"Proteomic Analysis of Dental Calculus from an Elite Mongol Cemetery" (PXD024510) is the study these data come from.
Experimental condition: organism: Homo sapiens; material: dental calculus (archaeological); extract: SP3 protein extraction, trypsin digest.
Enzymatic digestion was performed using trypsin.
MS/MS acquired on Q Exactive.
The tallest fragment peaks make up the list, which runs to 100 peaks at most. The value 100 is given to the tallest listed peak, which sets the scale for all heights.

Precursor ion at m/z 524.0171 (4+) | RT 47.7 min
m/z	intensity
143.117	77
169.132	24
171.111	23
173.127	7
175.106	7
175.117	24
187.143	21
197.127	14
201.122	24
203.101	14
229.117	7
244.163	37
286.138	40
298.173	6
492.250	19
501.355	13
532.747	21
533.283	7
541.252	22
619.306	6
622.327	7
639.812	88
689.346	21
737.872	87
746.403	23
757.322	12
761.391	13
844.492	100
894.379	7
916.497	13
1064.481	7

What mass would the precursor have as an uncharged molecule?
M = (m/z − 1.00728) × 4 = 2092.039 Da.

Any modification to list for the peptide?
Yes, it carries carbamidomethylation on C17.

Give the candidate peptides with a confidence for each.
1. AVGDLYPVTIGLHTDHC[Carbamidomethyl]PK (secure, 99%)

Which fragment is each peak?
143.117 a2, 169.132 internal PV-CO, 171.111 b2, 173.127 internal VT-CO, 197.127 internal PV, 201.122 internal VT, 229.117 internal DL, 244.163 y2, 286.138 internal GDL, 298.173 internal PVT, 492.250 y13(3+), 532.747 y9(2+), 541.252 y4, 619.306 b6, 639.812 y11(2+), 689.346 y12(2+), 737.872 y13(2+), 757.322 y6, 894.379 y7, 1064.481 y9

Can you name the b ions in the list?
b2 and b6.